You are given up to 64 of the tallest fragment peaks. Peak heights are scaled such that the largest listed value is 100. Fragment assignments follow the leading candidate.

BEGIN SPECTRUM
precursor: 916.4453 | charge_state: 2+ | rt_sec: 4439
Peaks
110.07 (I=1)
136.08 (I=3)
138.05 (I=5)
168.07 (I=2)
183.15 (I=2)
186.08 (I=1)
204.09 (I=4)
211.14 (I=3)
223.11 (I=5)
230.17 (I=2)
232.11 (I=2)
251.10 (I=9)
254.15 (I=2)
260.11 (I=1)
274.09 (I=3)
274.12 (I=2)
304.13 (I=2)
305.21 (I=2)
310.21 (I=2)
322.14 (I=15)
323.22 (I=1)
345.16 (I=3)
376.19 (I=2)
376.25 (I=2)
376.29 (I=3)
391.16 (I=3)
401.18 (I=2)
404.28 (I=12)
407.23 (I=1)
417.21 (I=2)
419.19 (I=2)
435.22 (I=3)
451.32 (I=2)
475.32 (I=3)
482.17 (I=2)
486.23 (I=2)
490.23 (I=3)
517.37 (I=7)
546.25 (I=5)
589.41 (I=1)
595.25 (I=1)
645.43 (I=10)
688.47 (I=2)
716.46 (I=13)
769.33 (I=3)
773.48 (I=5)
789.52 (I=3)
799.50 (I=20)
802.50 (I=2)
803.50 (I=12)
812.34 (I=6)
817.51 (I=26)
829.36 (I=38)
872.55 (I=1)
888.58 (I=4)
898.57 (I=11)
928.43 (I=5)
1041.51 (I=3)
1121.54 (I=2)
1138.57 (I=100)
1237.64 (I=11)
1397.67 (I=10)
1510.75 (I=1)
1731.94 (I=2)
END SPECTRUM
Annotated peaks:
imm Y	136.08
internal PL-CO	183.15
internal PL	211.14
a2	223.11
internal C[+57.0215]V-CO	232.11
b2	251.10
internal VPG	254.15
internal C[+57.0215]V	260.11
internal LC[+57.0215]	274.12
b3-H2O	304.13
internal VPL	310.21
b3	322.14
internal ALC[+57.0215]	345.16
a4	407.23
b4-H2O	417.21
b4	435.22
y5	546.25
b5	595.25
y8-NH3	812.34
y8	829.36
y9	928.43
y10	1041.51
y11-NH3	1121.54
y11	1138.57
y12	1237.64
y13	1397.67
y14	1510.75
Call: SYALC[+57.0215]VPLVPGEGC[+57.0215]GPR [99%]
PTMs: carbamidomethylation on C5 and carbamidomethylation on C14
Calculated monoisotopic mass: 1830.8757 Da
Bond coverage: 9 of 16
Order not fixed by the main ion series: S1-Y2, P10-E12, G13-R17

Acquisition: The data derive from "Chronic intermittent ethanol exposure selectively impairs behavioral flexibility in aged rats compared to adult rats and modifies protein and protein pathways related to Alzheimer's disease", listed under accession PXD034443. The origin of the sample is Rattus norvegicus. Sample details: material: hippocampus; time: young adult (8 weeks old at start); tmt mix: ethanol gavage and water gavage rats; fraction: 20. Proteins were cut into peptides with trypsin. Run on Q Exactive HF.